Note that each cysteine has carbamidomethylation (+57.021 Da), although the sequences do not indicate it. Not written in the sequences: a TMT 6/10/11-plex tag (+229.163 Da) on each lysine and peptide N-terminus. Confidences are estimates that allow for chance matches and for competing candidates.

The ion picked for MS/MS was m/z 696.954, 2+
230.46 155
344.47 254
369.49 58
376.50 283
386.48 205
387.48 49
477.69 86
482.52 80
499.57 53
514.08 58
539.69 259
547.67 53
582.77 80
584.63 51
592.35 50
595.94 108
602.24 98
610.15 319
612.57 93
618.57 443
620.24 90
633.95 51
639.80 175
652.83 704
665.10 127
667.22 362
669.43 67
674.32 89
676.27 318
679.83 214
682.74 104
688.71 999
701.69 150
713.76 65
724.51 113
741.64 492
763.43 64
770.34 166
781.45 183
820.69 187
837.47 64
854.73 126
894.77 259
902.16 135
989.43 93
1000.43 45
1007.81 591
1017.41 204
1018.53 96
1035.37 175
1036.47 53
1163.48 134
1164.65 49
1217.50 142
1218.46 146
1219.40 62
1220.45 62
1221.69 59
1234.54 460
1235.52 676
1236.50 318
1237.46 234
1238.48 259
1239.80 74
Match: RLIELYK - 99%
Mods: only the fixed ones
Molecular formula: C60[13C]8H115N13[15N]2O15
Explained intensity: 19%
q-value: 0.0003
From protein: Transaldolase (TALDO1, P37837)
Residues whose order the peaks leave open: none
Marked peaks: y1 +K (376.50), y5 (894.77), y6 +L (1007.81), b1 +R (386.48), b2 +L (499.57), b3 +I (612.57), b4 +E (741.64), b5 +L (854.73), b2-NH3 (482.52), a3 (584.63), a4 (713.76), b1 iso1 (387.48)

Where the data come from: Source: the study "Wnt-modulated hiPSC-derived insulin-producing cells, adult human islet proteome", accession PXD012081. Sample: Homo sapiens. Conditions of this sample: run type: fraction series; material: hiPSC-derived pancreatic endocrine cells and adult pancreatic islets (mixed in TMT pool); extract: basic pH reversed-phase peptide fraction. Proteins were digested with trypsin. Acquisition: CID on Orbitrap Fusion. Fragment m/z values are accurate only to about 0.5.